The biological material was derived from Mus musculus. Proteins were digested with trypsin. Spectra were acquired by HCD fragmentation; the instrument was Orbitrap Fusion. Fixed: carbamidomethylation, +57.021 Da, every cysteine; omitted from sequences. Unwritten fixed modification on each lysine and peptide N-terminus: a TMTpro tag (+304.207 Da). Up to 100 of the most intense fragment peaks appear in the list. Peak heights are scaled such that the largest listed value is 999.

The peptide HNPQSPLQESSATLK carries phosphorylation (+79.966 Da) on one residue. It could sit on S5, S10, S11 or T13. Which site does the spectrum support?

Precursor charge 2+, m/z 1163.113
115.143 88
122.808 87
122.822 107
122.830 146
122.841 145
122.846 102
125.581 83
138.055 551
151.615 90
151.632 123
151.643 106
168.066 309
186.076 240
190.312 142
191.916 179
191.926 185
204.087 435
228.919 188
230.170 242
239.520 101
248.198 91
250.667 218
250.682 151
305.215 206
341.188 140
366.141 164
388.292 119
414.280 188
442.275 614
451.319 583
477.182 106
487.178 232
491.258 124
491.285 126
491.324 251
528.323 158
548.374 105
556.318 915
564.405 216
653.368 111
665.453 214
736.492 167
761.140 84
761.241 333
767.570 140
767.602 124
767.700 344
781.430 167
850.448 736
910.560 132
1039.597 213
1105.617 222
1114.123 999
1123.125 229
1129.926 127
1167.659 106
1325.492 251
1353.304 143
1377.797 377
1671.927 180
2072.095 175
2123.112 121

The evidence from y6 at 910.560, y7 at 1039.597 and y10 at 1377.797 fits S5 and not S10. What is seen for y6 at 910.560, y7 at 1039.597 and y10 at 1377.797 fits S5 and does not fit S11. y3 at 665.453, y7 at 1039.597 and y10 at 1377.797: consistent with S5, not with T13. The site is S5, and the peptide is written HNPQS(ph)PLQESSATLK.

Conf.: firm
Labelled peaks: 1114.123: parent-98^2; 556.318: b2; 850.448: b5-98; 442.275: b1; 451.319: y1; 1377.797: y10; 564.405: y2; 665.453: y3; 1039.597: y7; 305.215: tag ion; 414.280: a1; 1671.927: y13-98; 781.430: b4; 736.492: y4; 528.323: a2; 910.560: y6; 653.368: b3; 1167.659: y8